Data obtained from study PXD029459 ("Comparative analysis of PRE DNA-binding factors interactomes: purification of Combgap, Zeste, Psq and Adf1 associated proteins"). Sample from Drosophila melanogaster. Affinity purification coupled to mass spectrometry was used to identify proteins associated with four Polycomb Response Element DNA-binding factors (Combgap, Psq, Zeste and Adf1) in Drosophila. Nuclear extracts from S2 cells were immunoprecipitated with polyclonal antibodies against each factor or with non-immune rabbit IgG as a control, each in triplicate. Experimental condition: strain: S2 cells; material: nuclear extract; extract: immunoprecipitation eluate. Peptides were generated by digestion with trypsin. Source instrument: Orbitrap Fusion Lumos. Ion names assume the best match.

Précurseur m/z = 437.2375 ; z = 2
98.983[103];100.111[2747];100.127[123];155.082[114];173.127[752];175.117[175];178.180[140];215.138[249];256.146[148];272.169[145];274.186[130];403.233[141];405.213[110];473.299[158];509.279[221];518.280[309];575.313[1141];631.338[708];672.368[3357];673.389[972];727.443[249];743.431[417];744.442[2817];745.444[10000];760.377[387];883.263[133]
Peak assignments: 175.117 is y1 +R | 274.186 is y2 +V | 403.233 is y3 +E | 631.338 is y5 +LD | 760.377 is y6 +E | 215.138 is a2
Peptide call: IELDEVR
Estimated probability: 90%
Theoretical neutral mass: 872.4603 Da | Error: +0.1 ppm | Bonds covered: 5 of 6 | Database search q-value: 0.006 | Organism: Drosophila melanogaster | Order not shown by the fragments: L3-D4